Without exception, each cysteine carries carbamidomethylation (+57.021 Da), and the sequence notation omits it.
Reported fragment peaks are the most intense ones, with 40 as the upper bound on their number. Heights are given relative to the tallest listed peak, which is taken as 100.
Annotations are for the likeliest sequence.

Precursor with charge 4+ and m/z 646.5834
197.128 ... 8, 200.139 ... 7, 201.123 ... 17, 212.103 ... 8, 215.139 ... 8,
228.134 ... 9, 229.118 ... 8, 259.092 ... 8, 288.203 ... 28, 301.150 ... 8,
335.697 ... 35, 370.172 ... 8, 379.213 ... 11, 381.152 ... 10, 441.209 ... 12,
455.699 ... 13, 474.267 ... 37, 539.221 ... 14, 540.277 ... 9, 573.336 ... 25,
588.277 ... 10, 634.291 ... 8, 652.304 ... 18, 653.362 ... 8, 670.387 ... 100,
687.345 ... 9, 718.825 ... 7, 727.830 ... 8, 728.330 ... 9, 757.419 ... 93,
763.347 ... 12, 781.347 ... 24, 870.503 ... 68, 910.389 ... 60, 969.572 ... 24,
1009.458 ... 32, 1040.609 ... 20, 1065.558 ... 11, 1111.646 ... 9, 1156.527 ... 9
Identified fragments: y2 +LR (288.203) | y4 +GE (474.267) | y5 +V (573.336) | y6 +P (670.387) | y6^2+ (335.697) | y7 +S (757.419) | y7^2+ (379.213) | y8 +I (870.503) | y9 +V (969.572) | y10 +A (1040.609) | y11 +A (1111.646) | b4 (381.152) | b6 +GT (539.221) | b7 +L (652.304) | b8 +E (781.347) | b9 +E (910.389) | b9^2+ (455.699) | b10 +V (1009.458) | b11 +F (1156.527) | y6-17 (653.362) | b7-18 (634.291) | b15-18^2+ (727.830) | int. PV (197.128) | int. IS (201.123) | int. TL (215.139) | int. EV (229.118) | int. EE (259.092) | int. GTAA (301.150) | b15-18^2+ 13C (728.330)
Possible peptides:
* AGHDGTLEEVFGTGTAAVISPVGELR (secure, 99%)
Modifications: none
Precursor error: +2.6 ppm
Share of listed intensity explained: 87%
Cleavages seen: 16 of 25
Observed mass: 2582.304 Da

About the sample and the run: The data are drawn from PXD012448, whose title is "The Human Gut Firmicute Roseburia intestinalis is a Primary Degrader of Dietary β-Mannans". The material is from Roseburia intestinalis L1-82. The sample: strain: L1-82; genome: PRJNA30005; medium: YCFA with 0.5% glucose; time: mid-exponential phase. The enzyme used for digestion was trypsin. Peptides were fragmented with HCD and the spectra were recorded on Q Exactive.